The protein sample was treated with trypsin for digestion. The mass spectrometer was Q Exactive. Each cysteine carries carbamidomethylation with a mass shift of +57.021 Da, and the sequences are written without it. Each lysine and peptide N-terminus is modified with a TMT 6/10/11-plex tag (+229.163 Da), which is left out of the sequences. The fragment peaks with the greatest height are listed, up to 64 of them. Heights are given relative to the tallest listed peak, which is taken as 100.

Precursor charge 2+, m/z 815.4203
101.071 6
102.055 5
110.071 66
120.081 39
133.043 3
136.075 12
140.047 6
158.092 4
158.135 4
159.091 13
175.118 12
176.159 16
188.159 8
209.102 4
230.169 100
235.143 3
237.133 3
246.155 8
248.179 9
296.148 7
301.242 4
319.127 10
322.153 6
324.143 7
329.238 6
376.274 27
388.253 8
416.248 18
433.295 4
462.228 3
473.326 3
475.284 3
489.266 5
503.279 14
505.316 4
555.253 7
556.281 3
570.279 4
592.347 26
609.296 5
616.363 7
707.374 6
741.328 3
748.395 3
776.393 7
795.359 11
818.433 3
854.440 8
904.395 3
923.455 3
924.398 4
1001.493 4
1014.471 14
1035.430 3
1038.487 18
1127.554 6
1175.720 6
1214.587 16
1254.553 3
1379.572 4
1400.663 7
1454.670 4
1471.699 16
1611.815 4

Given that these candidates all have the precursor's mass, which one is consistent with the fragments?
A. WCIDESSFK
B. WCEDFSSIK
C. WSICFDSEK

C, sequence WSICFDSEK.

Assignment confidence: 0.99
Peak identities: 102.055 E immonium | 120.081 F immonium | 133.043 C(cam) immonium | 159.091 W immonium | 230.169 whole tag | 376.274 y1 | 388.253 a1 | 416.248 b1 | 475.284 a2 | 503.279 b2 | 505.316 y2 | 592.347 y3 | 616.363 b3 | 707.374 y4 | 748.395 a4 | 776.393 b4 | 854.440 y5 | 923.455 b5 | 1014.471 y6 | 1038.487 b6 | 1127.554 y7 | 1214.587 y8 | 1254.553 b8